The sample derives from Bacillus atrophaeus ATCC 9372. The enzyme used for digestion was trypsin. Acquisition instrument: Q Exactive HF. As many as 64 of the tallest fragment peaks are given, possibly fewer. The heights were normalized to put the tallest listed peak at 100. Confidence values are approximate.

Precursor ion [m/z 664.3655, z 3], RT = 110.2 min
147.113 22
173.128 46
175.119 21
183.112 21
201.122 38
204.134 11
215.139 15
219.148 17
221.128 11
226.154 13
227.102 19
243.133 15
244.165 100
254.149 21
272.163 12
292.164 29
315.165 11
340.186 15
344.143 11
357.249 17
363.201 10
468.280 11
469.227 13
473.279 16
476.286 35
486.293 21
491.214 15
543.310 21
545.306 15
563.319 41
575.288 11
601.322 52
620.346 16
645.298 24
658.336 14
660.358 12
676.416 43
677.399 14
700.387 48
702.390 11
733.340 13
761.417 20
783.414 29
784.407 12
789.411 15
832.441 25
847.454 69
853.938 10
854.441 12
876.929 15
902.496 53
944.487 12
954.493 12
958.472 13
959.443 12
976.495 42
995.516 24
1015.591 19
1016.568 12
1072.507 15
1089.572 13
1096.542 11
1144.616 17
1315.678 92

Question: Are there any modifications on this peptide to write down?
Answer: No, none to report.

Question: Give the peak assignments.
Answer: 147.113 (y1); 244.165 (y2); 357.249 (y3); 486.293 (y4); 601.322 (y5); 700.387 (y6); 847.454 (y7); 976.495 (y8); 1089.572 (y9); 1315.678 (y11); 658.336 (y11²⁺); 201.122 (b2); 272.163 (b3); 563.319 (b5); 902.496 (b8); 1015.591 (b9); 1144.616 (b10); 226.154 (y2-H2O); 468.280 (y4-H2O); 958.472 (y8-H2O); 183.112 (b2-H2O); 254.149 (b3-H2O); 545.306 (b5-H2O); 173.128 (a2); 215.139 (int. EI-CO); 227.102 (int. PE); 243.133 (int. EI); 292.164 (int. YK); 340.186 (int. IPE); 344.143 (int. VDE); 363.201 (int. AYK); 469.227 (int. PEIE); 476.286 (int. AYKI); 491.214 (int. EFVD)

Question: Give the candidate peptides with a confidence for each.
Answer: {"LSAYKIPEIEFVDELPK": "99%"}

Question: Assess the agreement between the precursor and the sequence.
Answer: Since the calculated m/z is 664.3627, the error works out to +4.2 ppm.

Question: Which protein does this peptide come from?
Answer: Acyl-CoA ligase (BATR1942_20805, A0ABM5M4F2), residues 469 to 485.

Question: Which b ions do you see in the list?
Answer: b2, b3, b5, b8, b9 and b10.

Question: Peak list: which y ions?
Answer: y1, y2, y3, y4, y5, y6, y7, y8, y9 and y11.